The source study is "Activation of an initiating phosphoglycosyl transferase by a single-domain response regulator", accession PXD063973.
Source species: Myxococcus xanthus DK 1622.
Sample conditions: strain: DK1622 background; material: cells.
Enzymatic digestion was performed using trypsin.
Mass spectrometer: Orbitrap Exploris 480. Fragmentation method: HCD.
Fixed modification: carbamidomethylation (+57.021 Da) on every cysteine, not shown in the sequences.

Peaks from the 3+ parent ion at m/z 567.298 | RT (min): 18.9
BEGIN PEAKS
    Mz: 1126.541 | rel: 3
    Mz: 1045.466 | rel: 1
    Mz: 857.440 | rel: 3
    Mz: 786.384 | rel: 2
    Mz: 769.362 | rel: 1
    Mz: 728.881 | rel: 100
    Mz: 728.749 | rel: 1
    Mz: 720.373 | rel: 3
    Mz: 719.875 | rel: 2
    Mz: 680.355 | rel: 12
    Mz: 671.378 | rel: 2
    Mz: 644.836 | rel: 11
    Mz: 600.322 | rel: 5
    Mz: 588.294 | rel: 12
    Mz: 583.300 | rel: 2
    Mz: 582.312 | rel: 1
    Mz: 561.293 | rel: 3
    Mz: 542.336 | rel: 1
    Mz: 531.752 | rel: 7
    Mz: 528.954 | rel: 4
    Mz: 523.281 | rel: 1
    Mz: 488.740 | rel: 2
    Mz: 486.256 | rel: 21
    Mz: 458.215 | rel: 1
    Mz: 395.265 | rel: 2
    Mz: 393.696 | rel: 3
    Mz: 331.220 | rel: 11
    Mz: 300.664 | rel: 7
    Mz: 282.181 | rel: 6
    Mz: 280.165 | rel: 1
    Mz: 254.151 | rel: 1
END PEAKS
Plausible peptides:
  DKPAILFEGEPGDRR [99%]
Modified residues: none; Formula: C74H118N22O24; Intensity explained: 95%; Bond coverage: 10 of 14; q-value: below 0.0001; Source protein: Acetyl-coenzyme A synthetase (acsA, Q1D984); Protein positions: 107-121; Observed mass: 1698.872 Da
Peak labels: 331.220 y2 +RR, 600.322 y5 +PGD, 300.664 y5++, 786.384 y7 +GE, 393.696 y7++, 458.215 y8++ +E, 531.752 y9++ +F, 588.294 y10++ +L, 644.836 y11++ +I, 680.355 y12++ +A, 728.881 y13++ +P, 486.256 y13+++, 528.954 y14+++ +K, 582.312 y5-H2O, 583.300 y5-NH3, 769.362 y7-NH3, 1045.466 y9-NH3, 719.875 y13-H2O++, 720.373 y13-NH3++, 254.151 b5-H2O++, 561.293 prec-H2O+++, 282.181 internal PAI, 395.265 internal PAIL, 542.336 internal PAILF, 671.378 internal PAILFE